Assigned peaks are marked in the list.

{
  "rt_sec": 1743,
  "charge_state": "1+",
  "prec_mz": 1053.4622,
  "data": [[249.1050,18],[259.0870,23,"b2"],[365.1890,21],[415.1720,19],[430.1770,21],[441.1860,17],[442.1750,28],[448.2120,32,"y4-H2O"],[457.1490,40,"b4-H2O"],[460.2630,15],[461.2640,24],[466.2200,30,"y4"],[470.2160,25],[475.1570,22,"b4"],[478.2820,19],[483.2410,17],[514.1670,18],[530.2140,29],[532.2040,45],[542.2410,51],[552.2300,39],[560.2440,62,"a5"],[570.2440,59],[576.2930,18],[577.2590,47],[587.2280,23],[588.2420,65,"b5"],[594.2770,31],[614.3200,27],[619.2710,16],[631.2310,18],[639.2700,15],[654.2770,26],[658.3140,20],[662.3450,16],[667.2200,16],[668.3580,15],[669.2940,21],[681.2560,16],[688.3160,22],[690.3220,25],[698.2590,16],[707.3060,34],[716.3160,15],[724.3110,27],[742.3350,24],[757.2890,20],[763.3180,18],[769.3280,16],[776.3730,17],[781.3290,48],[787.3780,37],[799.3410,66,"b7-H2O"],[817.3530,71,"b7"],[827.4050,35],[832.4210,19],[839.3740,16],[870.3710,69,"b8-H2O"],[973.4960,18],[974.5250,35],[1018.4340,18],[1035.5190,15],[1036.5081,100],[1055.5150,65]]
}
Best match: EEESLQTAF
Reliability: 0.99
Lower-ranked matches: nothing close
PTMs: none; Monoisotopic mass: 1052.4662 Da; Neutral mass: 1052.455 Da

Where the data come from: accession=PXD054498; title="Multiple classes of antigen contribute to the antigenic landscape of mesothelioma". The sample was taken from Homo sapiens. Recorded for this sample: material: pleural effusion cells; clinical group: epithelioid malignant pleural mesothelioma; extract: HLA class I peptides (W6/32 immunoprecipitation). Enzyme field: none; sample not digested. What were the spectra measured on? Bruker Daltonics timsTOF series.